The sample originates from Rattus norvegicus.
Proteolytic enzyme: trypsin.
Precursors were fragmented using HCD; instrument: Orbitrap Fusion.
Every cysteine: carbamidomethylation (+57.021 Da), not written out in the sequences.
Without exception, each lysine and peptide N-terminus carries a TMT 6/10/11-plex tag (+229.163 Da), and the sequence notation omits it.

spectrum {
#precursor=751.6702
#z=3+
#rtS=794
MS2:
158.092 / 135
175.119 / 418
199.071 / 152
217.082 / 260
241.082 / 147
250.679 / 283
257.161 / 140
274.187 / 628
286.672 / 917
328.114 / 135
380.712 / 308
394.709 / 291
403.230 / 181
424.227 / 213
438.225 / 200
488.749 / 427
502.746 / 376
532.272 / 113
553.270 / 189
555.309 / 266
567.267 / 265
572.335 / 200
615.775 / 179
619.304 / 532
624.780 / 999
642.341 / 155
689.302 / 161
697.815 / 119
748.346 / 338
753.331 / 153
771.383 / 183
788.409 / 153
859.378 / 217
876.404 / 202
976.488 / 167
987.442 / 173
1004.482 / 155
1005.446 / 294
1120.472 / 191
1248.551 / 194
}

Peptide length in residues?
Length: 17 residues.

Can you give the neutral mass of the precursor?
Neutral mass: 2251.989 Da; formula: (m/z − 1.00728) × 3.

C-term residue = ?
Arginine, symbol R.

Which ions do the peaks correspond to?
175.119 y1 +R, 274.187 y2 +V, 403.230 y3 +E, 532.272 y4 +E, 619.304 y5 +S, 748.346 y6 +E, 876.404 y7 +Q, 1005.446 y8 +E, 1120.472 y9 +D, 572.335 b3 +RAD, 286.672 b3 2+, 788.409 b5 +SE, 394.709 b5 2+, 438.225 b6 2+ +S, 1004.482 b7 +E, 502.746 b7 2+, 567.267 b8 2+ +E, 1248.551 b9 +D, 624.780 b9 2+, 689.302 b10 2+ +E, 753.331 b11 2+ +Q, 158.092 y1-NH3, 257.161 y2-NH3, 859.378 y7-NH3, 555.309 b3-NH3, 642.341 b4-NH3, 771.383 b5-NH3, 615.775 b9-H2O 2+, 976.488 a7, 199.071 internal-SE-H2O, 217.082 internal-SE

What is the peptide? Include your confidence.
RADSESEEDEQESEEVR
Est. probability: 99%